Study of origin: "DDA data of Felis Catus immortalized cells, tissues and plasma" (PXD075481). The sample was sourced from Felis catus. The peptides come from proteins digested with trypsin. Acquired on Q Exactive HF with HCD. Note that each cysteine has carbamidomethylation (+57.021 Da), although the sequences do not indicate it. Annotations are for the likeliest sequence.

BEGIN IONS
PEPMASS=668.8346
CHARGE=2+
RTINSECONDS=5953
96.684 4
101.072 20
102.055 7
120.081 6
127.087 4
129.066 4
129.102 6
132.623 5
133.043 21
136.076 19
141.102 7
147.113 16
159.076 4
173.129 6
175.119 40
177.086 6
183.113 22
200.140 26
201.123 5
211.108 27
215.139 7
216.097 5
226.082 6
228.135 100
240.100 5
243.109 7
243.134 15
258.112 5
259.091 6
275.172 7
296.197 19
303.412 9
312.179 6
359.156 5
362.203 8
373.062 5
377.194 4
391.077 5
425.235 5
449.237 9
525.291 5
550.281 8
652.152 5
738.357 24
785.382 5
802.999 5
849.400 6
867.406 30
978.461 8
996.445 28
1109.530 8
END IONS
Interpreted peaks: 147.113 (y1) | 275.172 (y2) | 362.203 (y3) | 449.237 (y4) | 550.281 (y5) | 738.357 (y7) | 867.406 (y8) | 996.445 (y9) | 1109.530 (y10) | 228.135 (b2) | 129.102 (y1-H2O) | 849.400 (y8-H2O) | 211.108 (b2-NH3) | 200.140 (a2) | 215.139 (int(IE-CO)) | 216.097 (int(SQ)) | 243.134 (int(IE)) | 259.091 (int(EE)) | 101.072 (Q immonium) | 102.055 (E immonium)
Top candidate: LNIEESTTSSQK
Chance of being right: 99%
Modifications: none | Theoretical neutral mass: 1335.6518 Da | Precursor error: +2.1 ppm | Intensity explained: 58% | Cleavages seen: 9 of 11 | Protein: IF rod domain-containing protein (INA, A0ABI7W069) | Protein positions: 487-498 | Species: Felis catus | Precursor neutral mass: 1335.655 Da | Residues whose order the peaks leave open: L1-N2, S6-T7